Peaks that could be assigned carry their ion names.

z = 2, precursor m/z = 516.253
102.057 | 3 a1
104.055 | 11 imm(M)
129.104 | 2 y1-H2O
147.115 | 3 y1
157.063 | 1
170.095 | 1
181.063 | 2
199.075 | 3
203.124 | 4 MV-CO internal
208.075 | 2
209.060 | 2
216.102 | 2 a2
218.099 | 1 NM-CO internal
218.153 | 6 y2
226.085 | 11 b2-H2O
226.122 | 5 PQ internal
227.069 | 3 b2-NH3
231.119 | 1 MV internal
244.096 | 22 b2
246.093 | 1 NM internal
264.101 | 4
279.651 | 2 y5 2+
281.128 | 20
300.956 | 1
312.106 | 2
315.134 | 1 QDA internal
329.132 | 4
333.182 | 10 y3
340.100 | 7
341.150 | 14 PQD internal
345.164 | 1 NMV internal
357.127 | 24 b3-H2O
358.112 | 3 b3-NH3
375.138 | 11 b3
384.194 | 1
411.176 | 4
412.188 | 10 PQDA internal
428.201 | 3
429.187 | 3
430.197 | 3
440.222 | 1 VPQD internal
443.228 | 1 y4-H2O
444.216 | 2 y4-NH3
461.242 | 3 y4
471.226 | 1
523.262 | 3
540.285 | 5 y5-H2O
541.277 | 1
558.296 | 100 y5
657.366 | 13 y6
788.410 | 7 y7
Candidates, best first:
- ENMVPQDAK [0.99]
PTMs: none
Elemental formula: C42H70N12O16S
Explained intensity: 81%
Backbone bonds with an ion: 7 of 8
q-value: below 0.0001
Order not fixed by the main ion series: E1-N2

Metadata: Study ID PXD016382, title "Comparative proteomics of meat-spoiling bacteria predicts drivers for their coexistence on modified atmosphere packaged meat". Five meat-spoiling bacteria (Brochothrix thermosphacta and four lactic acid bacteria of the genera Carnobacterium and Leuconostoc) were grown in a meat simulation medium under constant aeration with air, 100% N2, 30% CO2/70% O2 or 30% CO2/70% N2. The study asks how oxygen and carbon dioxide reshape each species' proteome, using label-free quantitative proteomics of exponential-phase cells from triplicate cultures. The protein sample was treated with trypsin for digestion. Tandem mass spectra were obtained on Q Exactive HF-X by means of HCD fragmentation.